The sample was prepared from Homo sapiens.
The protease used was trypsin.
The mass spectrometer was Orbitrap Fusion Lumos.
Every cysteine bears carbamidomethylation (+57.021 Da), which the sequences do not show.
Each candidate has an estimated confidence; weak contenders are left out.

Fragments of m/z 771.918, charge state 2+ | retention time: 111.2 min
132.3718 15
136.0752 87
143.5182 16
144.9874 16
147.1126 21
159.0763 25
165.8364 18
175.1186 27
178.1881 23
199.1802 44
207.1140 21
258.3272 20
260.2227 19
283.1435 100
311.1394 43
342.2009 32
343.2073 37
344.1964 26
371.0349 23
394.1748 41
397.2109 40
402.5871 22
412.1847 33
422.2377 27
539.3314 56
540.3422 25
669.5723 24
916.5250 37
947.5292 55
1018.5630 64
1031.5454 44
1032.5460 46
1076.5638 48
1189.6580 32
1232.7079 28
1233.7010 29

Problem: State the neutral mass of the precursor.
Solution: It is 1541.821 Da, since (m/z − 1.00728) × 2 gives that value.

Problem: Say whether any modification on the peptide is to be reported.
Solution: No reportable modification.

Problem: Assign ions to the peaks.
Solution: 147.1126 = y1 +K | 422.2377 = y3 +FQ | 947.5292 = y8 | 1018.5630 = y9 +A | 1232.7079 = y11 +TL | 311.1394 = b2 +YF | 412.1847 = b3 +T | 394.1748 = b3-H2O | 283.1435 = a2 | 136.0752 = imm(Y) | 1233.7010 = y11 isotope

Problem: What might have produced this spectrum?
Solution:
1. YFTLAGNQLLFQK - 0.99

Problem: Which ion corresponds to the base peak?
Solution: m/z 283.1435 is labelled a2, which refers to the first 2 residues (YF), charge 1+, minus CO.